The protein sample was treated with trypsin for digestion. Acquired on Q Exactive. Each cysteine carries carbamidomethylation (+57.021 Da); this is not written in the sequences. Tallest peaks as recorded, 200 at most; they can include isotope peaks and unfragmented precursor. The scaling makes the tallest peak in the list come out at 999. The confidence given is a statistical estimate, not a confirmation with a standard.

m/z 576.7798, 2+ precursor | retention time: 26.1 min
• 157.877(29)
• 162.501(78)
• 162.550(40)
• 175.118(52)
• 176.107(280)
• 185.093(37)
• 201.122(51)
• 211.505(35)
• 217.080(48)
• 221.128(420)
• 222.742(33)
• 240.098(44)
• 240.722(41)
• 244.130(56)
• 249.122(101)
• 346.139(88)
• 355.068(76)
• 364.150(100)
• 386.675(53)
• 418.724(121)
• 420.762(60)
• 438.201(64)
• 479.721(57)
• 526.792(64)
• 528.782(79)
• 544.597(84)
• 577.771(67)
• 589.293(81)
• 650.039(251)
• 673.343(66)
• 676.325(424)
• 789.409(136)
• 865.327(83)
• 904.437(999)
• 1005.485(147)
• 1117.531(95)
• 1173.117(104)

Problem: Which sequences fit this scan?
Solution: FTDLSEQANK
Estimated probability: 0.99

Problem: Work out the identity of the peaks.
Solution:
m/z 904.437: y8
m/z 676.325: y6
m/z 221.128: a2
m/z 1005.485: y9
m/z 789.409: y7
m/z 249.122: b2
m/z 364.150: b3
m/z 346.139: b3-H2O
m/z 589.293: y5
m/z 244.130: y2-NH3
m/z 201.122: internal LS
m/z 217.080: internal TD